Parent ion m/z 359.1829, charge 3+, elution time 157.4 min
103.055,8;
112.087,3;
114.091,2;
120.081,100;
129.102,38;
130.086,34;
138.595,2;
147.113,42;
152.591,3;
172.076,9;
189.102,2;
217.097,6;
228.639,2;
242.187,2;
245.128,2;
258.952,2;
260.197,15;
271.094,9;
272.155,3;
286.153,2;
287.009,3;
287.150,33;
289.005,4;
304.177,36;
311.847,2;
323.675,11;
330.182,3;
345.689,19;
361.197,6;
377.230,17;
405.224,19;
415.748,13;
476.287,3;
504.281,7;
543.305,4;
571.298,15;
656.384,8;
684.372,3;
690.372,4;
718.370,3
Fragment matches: 147.11: y1, 260.20: y2, 304.18: b2, 152.59: b2^2+, 405.22: b3, 129.10: y1-18, 130.09: y1-17, 242.19: y2-18, 476.29: y4-98, 415.75: y7-98^2+, 287.15: b2-17, 571.30: b5-98, 286.15: b5-98^2+, 718.37: b6-98, 377.23: a3, 112.09: immonium R-17, 120.08: immonium F
Peptide: FRTPS(ph)FLK (fairly confident)
Calculated mass: 1074.5263 Da | Precursor error: +0.5 ppm | Explained intensity: 76% | Bonds covered: 4 of 7 | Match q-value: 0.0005 | Order not shown by the fragments: F1-R2, P4-F6

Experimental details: The sample material stems from Homo sapiens. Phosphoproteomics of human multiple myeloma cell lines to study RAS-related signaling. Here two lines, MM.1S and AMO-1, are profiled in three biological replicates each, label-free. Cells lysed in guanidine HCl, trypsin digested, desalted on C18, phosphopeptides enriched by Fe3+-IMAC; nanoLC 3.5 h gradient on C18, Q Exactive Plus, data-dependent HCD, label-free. Sample conditions: health: multiple myeloma; strain: AMO-1; extract: phosphopeptide enrichment (Fe3+-IMAC). Digest: trypsin. Note that the data were acquired on Q Exactive Plus with HCD fragmentation.